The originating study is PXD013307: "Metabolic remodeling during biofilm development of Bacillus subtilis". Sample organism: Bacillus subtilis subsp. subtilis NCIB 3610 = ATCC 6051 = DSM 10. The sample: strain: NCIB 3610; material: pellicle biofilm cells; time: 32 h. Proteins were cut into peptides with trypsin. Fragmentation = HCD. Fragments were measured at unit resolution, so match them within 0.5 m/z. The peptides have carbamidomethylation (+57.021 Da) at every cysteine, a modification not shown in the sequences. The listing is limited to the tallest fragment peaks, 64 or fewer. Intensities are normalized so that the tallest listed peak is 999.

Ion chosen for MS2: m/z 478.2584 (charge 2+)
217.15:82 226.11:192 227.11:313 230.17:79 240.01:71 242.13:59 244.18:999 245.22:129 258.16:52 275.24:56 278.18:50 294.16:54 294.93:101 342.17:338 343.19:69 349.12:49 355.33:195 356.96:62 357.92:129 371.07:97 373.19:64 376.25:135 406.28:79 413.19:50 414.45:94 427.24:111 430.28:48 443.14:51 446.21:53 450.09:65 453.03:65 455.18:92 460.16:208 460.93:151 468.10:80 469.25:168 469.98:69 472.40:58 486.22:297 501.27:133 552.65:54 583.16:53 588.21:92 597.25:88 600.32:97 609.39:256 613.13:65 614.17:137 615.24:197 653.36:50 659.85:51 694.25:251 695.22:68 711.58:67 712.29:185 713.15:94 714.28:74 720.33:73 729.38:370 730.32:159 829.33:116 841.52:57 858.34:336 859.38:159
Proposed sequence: PEDIKEPK (prob. 0.99)
PTMs: none | Chemical formula: C42H70N10O15 | Cleavages seen: 6 of 7 | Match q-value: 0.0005 | Organism: Bacillus subtilis | Precursor neutral mass: 954.502 Da
Peak identities: y2-18 226.11; b2 227.11; y2 244.18; b3 342.17; y3 373.19; a4 427.24; b4 455.18; precursor-18(2+) 469.25; y4 501.27; b5 583.16; b6-18 694.25; b6 712.29; b6+i 713.15; y6 729.38; y6+i 730.32; y7 858.34; y7+i 859.38